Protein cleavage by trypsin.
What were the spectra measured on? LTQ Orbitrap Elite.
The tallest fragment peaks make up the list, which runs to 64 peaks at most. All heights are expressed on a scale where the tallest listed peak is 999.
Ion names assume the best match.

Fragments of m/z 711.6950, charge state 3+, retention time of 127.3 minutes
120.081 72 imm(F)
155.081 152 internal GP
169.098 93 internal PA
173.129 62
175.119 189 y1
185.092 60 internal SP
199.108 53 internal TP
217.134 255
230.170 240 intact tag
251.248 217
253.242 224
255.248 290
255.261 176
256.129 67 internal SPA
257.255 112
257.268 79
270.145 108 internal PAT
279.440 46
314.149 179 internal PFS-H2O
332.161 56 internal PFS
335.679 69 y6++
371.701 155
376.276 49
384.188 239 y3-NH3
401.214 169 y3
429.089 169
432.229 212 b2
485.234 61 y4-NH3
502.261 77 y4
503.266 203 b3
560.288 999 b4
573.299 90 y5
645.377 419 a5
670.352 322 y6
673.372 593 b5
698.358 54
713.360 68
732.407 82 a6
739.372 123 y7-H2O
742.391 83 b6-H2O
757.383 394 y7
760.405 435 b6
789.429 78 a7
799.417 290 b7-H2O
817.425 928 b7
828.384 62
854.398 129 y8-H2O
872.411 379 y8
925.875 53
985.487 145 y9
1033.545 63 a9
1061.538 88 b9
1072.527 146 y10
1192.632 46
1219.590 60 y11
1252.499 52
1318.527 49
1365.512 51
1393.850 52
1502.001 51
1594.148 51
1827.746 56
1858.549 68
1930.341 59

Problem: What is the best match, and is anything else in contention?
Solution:
#1 (+229.16)-SDAGLSGPFSLDSPATPER 0.99

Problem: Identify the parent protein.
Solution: Aldehyde oxidase 6 (A0A3Q2DJQ9), residues 1286 to 1304 (not unique: other genes encoding it, 2).

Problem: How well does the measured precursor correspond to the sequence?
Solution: The error is +2.0 ppm relative to the theoretical m/z of 711.6936.